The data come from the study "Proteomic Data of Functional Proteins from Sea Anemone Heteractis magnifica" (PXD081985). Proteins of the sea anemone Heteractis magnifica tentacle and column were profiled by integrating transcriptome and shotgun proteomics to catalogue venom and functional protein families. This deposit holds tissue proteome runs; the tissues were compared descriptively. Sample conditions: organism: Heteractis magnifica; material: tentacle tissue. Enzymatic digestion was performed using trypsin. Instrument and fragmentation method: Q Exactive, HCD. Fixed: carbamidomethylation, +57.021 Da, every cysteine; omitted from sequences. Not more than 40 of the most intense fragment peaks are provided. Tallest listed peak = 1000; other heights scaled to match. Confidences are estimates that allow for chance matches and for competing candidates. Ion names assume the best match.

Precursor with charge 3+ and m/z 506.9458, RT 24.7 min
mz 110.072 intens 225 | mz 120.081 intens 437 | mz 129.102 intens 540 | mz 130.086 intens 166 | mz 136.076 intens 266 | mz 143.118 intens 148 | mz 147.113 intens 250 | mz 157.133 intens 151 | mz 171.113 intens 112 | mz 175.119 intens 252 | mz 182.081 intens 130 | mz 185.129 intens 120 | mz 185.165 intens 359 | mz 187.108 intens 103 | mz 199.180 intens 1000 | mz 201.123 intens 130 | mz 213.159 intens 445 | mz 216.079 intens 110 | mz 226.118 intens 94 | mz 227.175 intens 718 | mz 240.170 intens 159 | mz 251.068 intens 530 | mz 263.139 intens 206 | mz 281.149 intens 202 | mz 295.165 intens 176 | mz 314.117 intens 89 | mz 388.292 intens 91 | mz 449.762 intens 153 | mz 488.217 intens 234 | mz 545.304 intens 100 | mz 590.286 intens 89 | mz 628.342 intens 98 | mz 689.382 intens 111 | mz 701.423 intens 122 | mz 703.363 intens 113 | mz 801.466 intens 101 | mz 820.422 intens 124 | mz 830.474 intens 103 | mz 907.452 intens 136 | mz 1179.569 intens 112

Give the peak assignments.
147.113 is y1+ +K | 388.292 is y3+ +KI | 689.382 is y6+ +DAD | 820.422 is y7+ +M | 907.452 is y8+ +S | 1179.569 is y11+ +GNT | 590.286 is y11++ | 227.175 is b2+ +IL | 129.102 is y1-H2O+ | 130.086 is y1-NH3+ | 199.180 is a2+

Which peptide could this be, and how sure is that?
ILIGNTSMDADKIK - confident